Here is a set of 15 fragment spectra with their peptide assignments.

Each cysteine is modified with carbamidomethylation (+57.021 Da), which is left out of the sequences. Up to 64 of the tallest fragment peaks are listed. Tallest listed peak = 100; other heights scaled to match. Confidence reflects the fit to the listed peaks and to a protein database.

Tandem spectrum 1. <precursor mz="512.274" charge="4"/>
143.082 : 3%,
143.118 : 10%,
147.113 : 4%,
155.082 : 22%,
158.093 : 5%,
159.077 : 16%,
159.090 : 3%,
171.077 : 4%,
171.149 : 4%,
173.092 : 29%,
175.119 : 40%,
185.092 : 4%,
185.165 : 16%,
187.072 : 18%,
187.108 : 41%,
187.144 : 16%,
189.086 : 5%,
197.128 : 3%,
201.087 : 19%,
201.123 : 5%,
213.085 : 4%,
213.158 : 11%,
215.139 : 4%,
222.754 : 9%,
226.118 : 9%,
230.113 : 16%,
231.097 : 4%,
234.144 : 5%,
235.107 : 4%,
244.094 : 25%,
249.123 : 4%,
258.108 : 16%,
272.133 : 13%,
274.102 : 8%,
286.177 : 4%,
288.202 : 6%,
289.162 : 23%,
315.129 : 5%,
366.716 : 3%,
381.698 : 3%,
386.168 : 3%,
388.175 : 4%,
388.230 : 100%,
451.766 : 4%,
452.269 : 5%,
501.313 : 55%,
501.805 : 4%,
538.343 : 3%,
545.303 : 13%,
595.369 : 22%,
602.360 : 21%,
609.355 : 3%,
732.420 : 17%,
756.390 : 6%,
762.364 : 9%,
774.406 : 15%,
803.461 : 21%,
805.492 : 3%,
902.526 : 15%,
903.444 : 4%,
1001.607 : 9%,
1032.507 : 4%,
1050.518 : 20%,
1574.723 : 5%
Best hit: GADAASSTGDVLVVAHGHILR (confidence 0.99)
Explained intensity: 34%
Order not fixed by the main ion series: G1-D3, S6-L12, H18-I19
Matched peaks:
  501.313 y9^2
  175.119 y1
  244.094 b3
  595.369 y5
  803.461 y7
  732.420 y6
  230.113 int AAS
  258.108 int ADA
  902.526 y8
  1001.607 y9
  274.102 int TGD
  288.202 y2
  158.093 y1-17
  315.129 b4
  452.269 y8^2 M+1
  451.766 y8^2
  366.716 y6^2
  538.343 y4
  386.168 b5

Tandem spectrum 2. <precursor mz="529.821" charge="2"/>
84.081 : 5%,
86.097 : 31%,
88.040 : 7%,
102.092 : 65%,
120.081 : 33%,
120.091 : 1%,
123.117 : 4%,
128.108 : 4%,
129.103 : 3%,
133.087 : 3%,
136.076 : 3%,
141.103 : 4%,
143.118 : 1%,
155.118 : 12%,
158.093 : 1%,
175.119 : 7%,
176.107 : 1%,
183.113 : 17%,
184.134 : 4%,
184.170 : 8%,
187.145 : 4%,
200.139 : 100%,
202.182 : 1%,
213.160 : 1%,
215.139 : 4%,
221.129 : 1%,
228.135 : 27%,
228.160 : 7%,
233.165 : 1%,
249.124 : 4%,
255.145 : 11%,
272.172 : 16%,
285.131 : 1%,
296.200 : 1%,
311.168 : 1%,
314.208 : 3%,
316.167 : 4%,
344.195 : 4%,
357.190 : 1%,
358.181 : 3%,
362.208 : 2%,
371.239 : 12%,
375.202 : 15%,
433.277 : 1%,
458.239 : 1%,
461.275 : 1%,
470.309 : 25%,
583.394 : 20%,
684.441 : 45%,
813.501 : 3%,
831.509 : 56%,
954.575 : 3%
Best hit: NLFTLVVPR (confidence 0.99)
Explained intensity: 72%
Order not fixed by the main ion series: N1-L2
Matched peaks:
  200.139 a2
  831.509 y7
  684.441 y6
  120.081 immonium F
  86.097 immonium L/I
  228.135 b2
  470.309 y4
  583.394 y5
  272.172 y2
  375.202 b3
  371.239 y3
  255.145 y2-17
  175.119 y1
  249.124 int FT
  215.139 int TL
  344.195 int LFT-18
  187.145 int TL-28
  314.208 int TLV
  813.501 y7-18
  362.208 int LFT
  357.190 b3-18
  221.129 int FT-28
  158.093 y1-17
  461.275 int FTLV
  458.239 b4-18
  296.200 int VVP
  213.160 int LV

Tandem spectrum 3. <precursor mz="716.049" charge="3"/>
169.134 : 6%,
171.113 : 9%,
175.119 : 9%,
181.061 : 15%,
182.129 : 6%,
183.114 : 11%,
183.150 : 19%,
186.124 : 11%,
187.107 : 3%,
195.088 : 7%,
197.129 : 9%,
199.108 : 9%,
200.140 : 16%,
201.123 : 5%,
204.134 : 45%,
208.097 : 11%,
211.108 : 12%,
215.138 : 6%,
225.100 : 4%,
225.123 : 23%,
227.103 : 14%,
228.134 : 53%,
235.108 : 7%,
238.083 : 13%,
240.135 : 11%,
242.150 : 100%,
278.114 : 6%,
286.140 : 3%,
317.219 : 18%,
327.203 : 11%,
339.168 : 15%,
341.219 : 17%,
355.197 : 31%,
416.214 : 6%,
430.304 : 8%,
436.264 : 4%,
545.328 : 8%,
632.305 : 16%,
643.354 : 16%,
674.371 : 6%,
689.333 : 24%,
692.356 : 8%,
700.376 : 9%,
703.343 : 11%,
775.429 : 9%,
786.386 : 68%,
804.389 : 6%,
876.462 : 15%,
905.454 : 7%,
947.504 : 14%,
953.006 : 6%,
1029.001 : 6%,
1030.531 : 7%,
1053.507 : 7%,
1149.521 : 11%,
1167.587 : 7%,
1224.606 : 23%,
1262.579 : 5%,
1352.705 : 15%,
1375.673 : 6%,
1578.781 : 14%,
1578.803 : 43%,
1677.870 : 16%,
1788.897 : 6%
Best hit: LQVQVPEKGGYATTEDLIGK (confidence 0.99)
Explained intensity: 62%
Order not fixed by the main ion series: L1-Q2, P6-E7, G10-Y11, G19-K20
Matched peaks:
  242.150 b2
  228.134 int QV
  204.134 y2
  1578.803 y15
  355.197 int PEK
  1224.606 y12
  225.123 b2-17
  317.219 y3
  341.219 b3
  1677.870 y16
  200.140 int QV-28
  632.305 int PEKGGY
  1352.705 y13
  876.462 y8
  227.103 int PE
  947.504 y9
  186.124 y2-18
  327.203 int VQV
  775.429 y7
  171.113 int IG
  199.108 int PE-28
  197.129 int VP
  430.304 y4
  545.328 y5
  1167.587 y11
  235.108 int YA
  1788.897 y17-17
  674.371 y6
  169.134 int VP-28
  278.114 int GGY
  953.006 y18^2
  187.107 y2-17

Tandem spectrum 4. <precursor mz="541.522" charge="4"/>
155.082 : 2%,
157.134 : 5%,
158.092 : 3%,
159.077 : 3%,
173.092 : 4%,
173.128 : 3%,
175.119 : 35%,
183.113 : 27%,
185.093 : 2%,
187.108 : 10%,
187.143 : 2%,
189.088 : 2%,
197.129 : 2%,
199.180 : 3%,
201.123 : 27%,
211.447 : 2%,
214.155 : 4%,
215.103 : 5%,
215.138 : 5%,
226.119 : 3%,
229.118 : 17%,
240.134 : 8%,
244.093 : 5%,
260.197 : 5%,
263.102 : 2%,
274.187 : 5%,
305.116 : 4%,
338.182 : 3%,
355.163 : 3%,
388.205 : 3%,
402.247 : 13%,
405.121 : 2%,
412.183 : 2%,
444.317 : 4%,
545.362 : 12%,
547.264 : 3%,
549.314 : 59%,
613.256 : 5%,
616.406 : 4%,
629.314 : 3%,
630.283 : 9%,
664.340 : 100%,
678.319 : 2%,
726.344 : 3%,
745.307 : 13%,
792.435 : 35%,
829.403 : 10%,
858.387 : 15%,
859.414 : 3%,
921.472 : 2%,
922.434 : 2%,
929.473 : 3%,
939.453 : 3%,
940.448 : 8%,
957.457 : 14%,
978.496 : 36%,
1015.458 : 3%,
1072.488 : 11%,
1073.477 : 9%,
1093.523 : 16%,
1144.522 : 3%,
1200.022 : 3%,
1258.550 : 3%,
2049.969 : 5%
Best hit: LDQTERDIVDGEKDFQVR (confidence 0.95)
Explained intensity: 64%
Order not fixed by the main ion series: Q3-D7, I8-V9
Matched peaks:
  664.340 y5
  549.314 y4
  978.496 y8
  792.435 y6
  175.119 y1
  201.123 a2
  229.118 b2
  1093.523 y9
  858.387 b7
  402.247 y3
  187.108 int VD-28
  274.187 y2
  2049.969 y17
  244.093 int DQ
  215.103 int VD
  547.264 y9^2
  726.344 b6-17
  158.092 y1-17
  388.205 y6-17^2
  921.472 y7
  263.102 int DF

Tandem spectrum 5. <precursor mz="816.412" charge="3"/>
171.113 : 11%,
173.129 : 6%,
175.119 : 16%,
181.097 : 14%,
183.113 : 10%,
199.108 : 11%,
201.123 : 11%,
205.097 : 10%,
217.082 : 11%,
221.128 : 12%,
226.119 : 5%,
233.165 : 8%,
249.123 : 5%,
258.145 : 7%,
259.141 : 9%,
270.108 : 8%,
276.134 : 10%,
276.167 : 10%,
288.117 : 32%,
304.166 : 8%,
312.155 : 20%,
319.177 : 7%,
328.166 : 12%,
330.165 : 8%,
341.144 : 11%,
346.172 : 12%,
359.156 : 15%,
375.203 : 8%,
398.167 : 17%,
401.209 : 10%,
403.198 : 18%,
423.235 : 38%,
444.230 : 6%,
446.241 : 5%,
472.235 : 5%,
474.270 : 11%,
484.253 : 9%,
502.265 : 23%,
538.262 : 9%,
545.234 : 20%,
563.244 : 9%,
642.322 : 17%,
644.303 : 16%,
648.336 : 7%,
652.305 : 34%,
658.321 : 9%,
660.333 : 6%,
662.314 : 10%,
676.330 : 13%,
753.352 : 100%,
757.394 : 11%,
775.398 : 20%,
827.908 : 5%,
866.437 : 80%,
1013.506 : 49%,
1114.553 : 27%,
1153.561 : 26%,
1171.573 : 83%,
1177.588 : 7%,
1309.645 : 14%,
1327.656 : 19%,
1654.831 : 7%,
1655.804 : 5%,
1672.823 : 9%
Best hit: ISEAAGFVPTFGVGTFLTNDFTR (confidence 0.99)
Explained intensity: 82%
Order not fixed by the main ion series: I1-S2, G6-F7, P9-F11
Matched peaks:
  753.352 y6
  1171.573 y10
  866.437 y7
  1013.506 y8
  423.235 y3
  652.305 y5
  288.117 int SEA
  1114.553 y9
  1153.561 y10-18
  502.265 int PTFGV
  312.155 b3-18
  775.398 b8
  1327.656 y12
  403.198 int PTFG
  175.119 y1
  359.156 int SEAA
  1309.645 y12-18
  181.097 int PT-18
  676.330 b7
  221.128 int TF-28
  757.394 b8-18
  199.108 int PT
  201.123 b2
  171.113 int PT-28
  217.082 int SE
  276.167 y2
  205.097 int GF
  183.113 b2-18
  276.134 int AGF
  538.262 y4
  1672.823 y15
  259.141 y2-17
  658.321 b7-18
  304.166 int GFV
  375.203 int AGFV
  330.165 b3
  270.108 int SEA-18
  1654.831 y15-18
  258.145 int VGT
  1177.588 b12
  648.336 a7
  173.129 a2
  249.123 int TF
  827.908 y15-18^2
  1655.804 y15-17
  472.235 b5

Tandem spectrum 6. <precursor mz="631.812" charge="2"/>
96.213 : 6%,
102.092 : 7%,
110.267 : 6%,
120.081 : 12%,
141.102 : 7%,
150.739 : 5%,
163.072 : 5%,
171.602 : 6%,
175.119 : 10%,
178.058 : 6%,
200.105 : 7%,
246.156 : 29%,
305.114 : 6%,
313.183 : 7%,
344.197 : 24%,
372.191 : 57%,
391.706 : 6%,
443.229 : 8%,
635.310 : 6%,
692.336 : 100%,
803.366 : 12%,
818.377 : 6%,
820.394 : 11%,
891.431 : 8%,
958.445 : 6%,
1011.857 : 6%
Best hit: (-17.03)-QFIAQGPYEAR (confidence 0.99)
Explained intensity: 75%
Order not fixed by the main ion series: Q1-I3, P7-E9
Matched peaks:
  692.336 y6
  372.191 b3
  246.156 y2
  344.197 a3
  120.081 immonium F
  803.366 y7-17
  820.394 y7
  175.119 y1
  891.431 y8
  443.229 b4
  635.310 y5

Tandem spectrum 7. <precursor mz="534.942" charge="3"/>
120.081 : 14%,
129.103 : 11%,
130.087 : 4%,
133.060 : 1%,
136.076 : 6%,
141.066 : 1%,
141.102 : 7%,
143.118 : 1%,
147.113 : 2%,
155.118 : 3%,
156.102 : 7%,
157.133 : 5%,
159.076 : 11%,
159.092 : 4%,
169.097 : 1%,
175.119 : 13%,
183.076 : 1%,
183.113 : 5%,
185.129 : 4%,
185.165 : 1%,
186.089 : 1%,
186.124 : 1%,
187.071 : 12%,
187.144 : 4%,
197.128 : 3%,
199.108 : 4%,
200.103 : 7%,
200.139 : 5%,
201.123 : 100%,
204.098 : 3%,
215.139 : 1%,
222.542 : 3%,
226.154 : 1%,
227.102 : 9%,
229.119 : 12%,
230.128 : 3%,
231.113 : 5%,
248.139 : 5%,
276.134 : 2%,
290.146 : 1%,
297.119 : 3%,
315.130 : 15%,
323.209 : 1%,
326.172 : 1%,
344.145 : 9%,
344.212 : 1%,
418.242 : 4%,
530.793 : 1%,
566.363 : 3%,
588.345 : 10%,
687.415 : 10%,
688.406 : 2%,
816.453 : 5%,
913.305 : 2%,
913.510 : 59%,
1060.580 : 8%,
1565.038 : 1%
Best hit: DIDAQFPEVGIKDR (confidence 0.99)
Explained intensity: 75%
Order not fixed by the main ion series: D1-I2, A4-Q5, G10-I11
Matched peaks:
  201.123 a2
  913.510 y8
  315.130 int DAQ
  120.081 immonium F
  175.119 y1
  187.071 int DA
  229.119 b2
  159.076 int DA-28
  687.415 y6
  588.345 y5
  344.145 b3
  227.102 int PE
  1060.580 y9
  200.103 int AQ
  816.453 y7
  248.139 int QF-28
  418.242 y3
  199.108 int PE-28
  276.134 int QF
  530.793 y9^2
  326.172 int PEV
  344.212 y6^2
  290.146 y2

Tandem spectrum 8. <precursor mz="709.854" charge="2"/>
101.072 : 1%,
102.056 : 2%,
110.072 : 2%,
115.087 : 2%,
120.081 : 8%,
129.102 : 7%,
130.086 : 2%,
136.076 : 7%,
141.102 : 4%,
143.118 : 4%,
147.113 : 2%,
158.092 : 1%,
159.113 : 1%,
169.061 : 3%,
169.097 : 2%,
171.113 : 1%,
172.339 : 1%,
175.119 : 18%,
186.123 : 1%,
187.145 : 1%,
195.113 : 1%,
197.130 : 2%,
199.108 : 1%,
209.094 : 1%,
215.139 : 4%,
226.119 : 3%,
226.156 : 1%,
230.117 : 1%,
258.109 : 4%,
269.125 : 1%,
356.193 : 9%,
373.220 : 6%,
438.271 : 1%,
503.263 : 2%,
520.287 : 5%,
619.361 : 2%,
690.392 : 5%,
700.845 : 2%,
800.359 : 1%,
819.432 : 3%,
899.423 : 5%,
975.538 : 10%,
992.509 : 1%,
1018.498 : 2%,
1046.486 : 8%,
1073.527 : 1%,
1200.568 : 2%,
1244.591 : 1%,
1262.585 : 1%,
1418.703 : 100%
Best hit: (+42.01)-SGAADREAVFPTR (confidence 0.99)
Explained intensity: 77%
Order not fixed by the main ion series: S1-A3, A4-D5, P11-T12
Matched peaks:
  1418.703 p
  175.119 y1
  975.538 y8
  356.193 y3-17
  120.081 immonium F
  1046.486 b10
  373.220 y3
  520.287 y4
  690.392 y6
  899.423 b9
  258.109 b3
  169.061 b2-18
  819.432 y7
  1018.498 a10
  503.263 y4-17
  700.845 p-18^2
  619.361 y5
  102.056 a1
  158.092 y1-17
  1244.591 b12
  1073.527 y9-17
  800.359 b8
  230.117 a3

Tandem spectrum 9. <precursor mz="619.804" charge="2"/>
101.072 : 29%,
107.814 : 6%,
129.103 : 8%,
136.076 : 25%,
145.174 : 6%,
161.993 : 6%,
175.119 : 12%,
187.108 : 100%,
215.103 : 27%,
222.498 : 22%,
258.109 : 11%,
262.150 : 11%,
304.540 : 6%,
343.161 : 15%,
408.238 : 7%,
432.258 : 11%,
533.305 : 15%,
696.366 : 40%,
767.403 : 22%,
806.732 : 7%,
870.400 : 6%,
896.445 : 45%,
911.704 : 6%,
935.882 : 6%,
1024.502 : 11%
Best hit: DVQEAYTAVSR (confidence 0.99)
Explained intensity: 81%
Order not fixed by the main ion series: D1-V2, A8-V9
Matched peaks:
  187.108 a2
  896.445 y8
  696.366 y6
  101.072 immonium Q
  215.103 b2
  136.076 immonium Y
  767.403 y7
  343.161 b3
  533.305 y5
  175.119 y1
  258.109 int QE
  262.150 y2
  432.258 y4
  1024.502 y9

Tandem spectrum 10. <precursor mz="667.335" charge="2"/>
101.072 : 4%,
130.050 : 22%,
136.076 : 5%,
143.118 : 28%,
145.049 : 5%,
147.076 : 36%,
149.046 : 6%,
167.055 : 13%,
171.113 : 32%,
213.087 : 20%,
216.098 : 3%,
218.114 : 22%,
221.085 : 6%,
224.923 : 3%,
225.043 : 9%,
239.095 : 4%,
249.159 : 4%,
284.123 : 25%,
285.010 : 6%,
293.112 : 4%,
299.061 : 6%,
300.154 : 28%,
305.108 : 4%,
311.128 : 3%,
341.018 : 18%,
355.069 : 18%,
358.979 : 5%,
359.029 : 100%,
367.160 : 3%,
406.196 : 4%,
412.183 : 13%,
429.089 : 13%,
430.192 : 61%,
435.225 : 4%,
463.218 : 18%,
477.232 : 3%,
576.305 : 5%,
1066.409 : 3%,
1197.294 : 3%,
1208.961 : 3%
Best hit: AVEYILSQPDAQ (confidence 0.99)
Explained intensity: 58%
Order not fixed by the main ion series: A1-V2, L6-Q8, P9-D10
Matched peaks:
  430.192 y4
  147.076 y1
  171.113 b2
  300.154 b3
  143.118 a2
  284.123 int PDA
  130.050 y1-17
  218.114 y2
  213.087 int PD
  463.218 b4
  412.183 y4-18
  576.305 b5
  136.076 immonium Y
  101.072 immonium Q
  435.225 a4
  293.112 int EY
  406.196 int EYI
  216.098 int SQ

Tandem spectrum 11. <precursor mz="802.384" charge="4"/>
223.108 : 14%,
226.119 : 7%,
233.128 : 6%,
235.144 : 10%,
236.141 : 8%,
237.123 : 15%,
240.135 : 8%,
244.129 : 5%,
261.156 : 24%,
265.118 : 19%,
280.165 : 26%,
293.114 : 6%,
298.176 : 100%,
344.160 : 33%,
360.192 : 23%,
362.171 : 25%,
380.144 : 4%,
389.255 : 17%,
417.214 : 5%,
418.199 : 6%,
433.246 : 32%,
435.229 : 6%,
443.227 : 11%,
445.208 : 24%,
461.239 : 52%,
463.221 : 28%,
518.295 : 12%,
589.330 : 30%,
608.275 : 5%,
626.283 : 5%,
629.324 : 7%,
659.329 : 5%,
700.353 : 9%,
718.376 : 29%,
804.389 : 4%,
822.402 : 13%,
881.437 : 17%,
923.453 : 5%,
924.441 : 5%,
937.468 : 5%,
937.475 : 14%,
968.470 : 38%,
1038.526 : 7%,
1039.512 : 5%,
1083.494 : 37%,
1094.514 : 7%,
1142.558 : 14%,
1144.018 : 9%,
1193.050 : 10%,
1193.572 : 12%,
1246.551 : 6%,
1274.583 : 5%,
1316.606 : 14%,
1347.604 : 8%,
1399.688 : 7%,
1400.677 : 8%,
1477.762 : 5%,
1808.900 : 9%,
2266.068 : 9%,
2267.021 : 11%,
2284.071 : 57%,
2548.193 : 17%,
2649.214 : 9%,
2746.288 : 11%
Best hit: TPVYPTYTPPARPTTTDTYDSYEAEKNK (confidence 0.99)
Explained intensity: 78%
Order not fixed by the main ion series: T1-V3, P9-D17, N27-K28
Matched peaks:
  298.176 b3
  2284.071 y20
  461.239 b4
  968.470 y8
  1083.494 y9
  344.160 int YPT-18
  433.246 a4
  589.330 y5
  718.376 y6
  463.221 int PTYT
  280.165 b3-18
  362.171 int YPT
  261.156 y2
  360.192 int PVY
  265.118 int TY
  389.255 y3
  881.437 y7
  2548.193 y22
  237.123 int TY-28
  1316.606 y23-17^2
  822.402 b7
  518.295 y4
  2746.288 y24
  443.227 b4-18
  2267.021 y20-17
  1193.050 y21^2
  700.353 y6-18
  2266.068 y20-18
  2649.214 y23
  1347.604 y11
  1246.551 y10
  293.114 int YE
  1274.583 y22^2
  244.129 y2-17
  923.453 b8
  380.144 int DTY
  804.389 b7-18

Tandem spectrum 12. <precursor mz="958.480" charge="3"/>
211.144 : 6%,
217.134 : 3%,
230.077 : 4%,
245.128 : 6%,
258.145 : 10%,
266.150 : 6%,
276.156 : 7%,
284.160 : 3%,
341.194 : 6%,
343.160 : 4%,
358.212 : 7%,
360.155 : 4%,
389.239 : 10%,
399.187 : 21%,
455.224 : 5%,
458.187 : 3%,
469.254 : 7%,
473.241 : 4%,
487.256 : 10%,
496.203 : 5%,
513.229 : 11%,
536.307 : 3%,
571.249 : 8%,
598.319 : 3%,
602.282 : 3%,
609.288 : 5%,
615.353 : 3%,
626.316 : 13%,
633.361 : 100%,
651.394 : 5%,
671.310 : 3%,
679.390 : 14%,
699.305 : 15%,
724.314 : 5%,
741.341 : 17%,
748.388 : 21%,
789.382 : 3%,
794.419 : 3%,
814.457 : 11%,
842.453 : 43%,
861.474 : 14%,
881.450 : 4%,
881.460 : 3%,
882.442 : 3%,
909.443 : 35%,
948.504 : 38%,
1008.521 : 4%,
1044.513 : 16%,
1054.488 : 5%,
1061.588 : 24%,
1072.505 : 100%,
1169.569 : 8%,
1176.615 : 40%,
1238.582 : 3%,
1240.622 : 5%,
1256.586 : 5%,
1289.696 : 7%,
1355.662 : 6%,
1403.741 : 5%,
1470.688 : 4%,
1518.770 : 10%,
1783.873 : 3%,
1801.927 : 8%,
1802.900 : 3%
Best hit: DDPSRQPLYPSVDNLDLSIDPFLEK (confidence 0.99)
Explained intensity: 84%
Order not fixed by the main ion series: D1-R5, P7-L8, E24-K25
Matched peaks:
  1072.505 b9
  633.361 y5
  1176.615 y10
  948.504 y8
  909.443 b8
  1061.588 y9
  748.388 y6
  399.187 int PSVD
  1044.513 a9
  699.305 b6
  861.474 y7
  679.390 int PSRQPL
  626.316 int PSVDNL
  513.229 int PSVDN
  258.145 y2-18
  389.239 y3
  1518.770 y13
  487.256 int PFLE
  571.249 b5
  1169.569 b10
  1801.927 y16
  358.212 int PFL
  276.156 y2
  469.254 int PSRQ
  1289.696 y11
  266.150 int PSV-18
  1355.662 b12
  245.128 int PF
  211.144 int PL
  341.194 int PSR
  455.224 b8^2
  1403.741 y12
  1054.488 b9-18
  1256.586 b11
  343.160 int DNL
  1470.688 b13
  360.155 int DPF
  881.450 a8
  230.077 int DN
  473.241 int IDPF
  671.310 a6
  458.187 int DNLD
  536.307 y4
  217.134 int PF-28
  615.353 y5-18
  284.160 int PSV
  1238.582 b11-18

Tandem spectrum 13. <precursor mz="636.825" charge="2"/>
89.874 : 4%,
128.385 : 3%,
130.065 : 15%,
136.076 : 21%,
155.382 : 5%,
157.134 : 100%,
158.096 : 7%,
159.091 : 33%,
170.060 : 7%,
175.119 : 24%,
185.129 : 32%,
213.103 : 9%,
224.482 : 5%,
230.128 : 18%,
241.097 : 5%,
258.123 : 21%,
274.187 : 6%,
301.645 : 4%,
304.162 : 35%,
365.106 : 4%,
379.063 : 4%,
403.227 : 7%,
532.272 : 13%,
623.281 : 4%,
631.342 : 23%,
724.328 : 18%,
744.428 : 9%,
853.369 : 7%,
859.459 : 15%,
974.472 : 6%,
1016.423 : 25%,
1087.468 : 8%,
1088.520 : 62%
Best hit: ALGGDDLVEEVR (confidence 0.99)
Explained intensity: 53%
Order not fixed by the main ion series: A1-L2
Matched peaks:
  157.134 a2
  1088.520 y10
  185.129 b2
  175.119 y1
  631.342 y5
  859.459 y7
  532.272 y4
  744.428 y6
  403.227 y3
  274.187 y2
  974.472 y8

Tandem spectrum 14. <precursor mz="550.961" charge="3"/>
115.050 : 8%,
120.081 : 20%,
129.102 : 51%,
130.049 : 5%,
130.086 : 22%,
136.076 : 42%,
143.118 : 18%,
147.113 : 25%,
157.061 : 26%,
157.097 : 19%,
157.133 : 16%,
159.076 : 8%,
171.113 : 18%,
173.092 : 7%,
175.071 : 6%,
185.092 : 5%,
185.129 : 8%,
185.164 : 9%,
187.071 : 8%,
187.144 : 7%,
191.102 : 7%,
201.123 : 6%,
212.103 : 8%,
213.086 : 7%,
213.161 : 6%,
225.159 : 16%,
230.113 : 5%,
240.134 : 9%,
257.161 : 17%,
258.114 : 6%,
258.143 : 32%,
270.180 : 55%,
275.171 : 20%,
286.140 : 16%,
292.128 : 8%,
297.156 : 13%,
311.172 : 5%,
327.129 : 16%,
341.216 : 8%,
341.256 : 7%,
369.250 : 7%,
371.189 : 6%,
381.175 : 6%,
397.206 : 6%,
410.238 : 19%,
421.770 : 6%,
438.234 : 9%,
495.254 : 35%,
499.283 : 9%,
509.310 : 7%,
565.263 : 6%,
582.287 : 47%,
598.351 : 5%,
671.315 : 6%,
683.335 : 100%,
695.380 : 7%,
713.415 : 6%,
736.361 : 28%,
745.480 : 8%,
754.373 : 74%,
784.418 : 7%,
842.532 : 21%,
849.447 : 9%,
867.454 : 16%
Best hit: VGLVADASALATSGYQK (confidence 0.99)
Explained intensity: 74%
Order not fixed by the main ion series: V1-G2, A5-A9
Matched peaks:
  683.335 y6
  754.373 y7
  270.180 b3
  129.102 a2
  582.287 y5
  136.076 immonium Y
  495.254 y4
  258.143 y2-17
  736.361 y7-18
  147.113 y1
  130.086 y1-17
  275.171 y2
  157.097 b2
  171.113 int GL
  143.118 int GL-28
  257.161 y2-18
  286.140 int VAD
  157.133 int AL-28
  867.454 y8
  185.164 int LV-28
  438.234 y3
  849.447 y8-18
  341.216 int GLVA
  159.076 int AS
  292.128 int YQ
  185.129 int AL
  187.071 int AD
  212.103 int ASA-18
  173.092 int AT
  341.256 a4
  784.418 b9
  369.250 b4
  213.161 int LV
  565.263 y5-17
  230.113 int ASA

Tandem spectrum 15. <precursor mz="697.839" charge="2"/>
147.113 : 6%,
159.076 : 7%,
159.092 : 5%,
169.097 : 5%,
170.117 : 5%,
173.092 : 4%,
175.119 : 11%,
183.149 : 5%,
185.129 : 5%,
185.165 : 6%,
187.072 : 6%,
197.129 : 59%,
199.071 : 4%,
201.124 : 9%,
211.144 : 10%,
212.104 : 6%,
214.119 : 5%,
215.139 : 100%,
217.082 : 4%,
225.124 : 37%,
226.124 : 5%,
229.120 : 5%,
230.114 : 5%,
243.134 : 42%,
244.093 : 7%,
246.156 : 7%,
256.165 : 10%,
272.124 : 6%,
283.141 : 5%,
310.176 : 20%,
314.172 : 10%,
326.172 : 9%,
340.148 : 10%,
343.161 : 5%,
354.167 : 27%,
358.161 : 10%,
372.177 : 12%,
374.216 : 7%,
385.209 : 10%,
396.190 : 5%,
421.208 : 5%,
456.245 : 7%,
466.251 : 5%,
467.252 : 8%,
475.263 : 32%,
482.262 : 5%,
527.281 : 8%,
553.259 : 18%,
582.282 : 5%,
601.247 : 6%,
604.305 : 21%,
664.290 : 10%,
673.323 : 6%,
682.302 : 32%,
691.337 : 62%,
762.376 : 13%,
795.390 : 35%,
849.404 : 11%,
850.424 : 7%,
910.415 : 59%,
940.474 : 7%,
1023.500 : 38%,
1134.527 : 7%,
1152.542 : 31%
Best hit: EIELDIENEYK (confidence 0.99)
Explained intensity: 56%
Order not fixed by the main ion series: E1-I2, N8-E9
Matched peaks:
  215.139 a2
  910.415 y7
  243.134 b2
  1023.500 y8
  225.124 b2-18
  795.390 y6
  682.302 y5
  1152.542 y9
  354.167 b3-18
  310.176 y2
  553.259 y4
  372.177 b3
  358.161 int ELD
  664.290 y5-18
  340.148 int ELD-18
  201.124 int LD-28
  467.252 b4-18
  244.093 int EN
  1134.527 y9-18
  147.113 y1
  229.120 int LD
  582.282 b5-18
  421.208 y3-18

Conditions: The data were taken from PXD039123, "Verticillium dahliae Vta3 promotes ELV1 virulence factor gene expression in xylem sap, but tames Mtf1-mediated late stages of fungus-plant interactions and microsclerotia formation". The sample was prepared from Verticillium dahliae JR2. Digest: trypsin. Instrument = Q Exactive HF. Processing: isotope clusters collapsed and converted to charge 1; other peaks left as measured.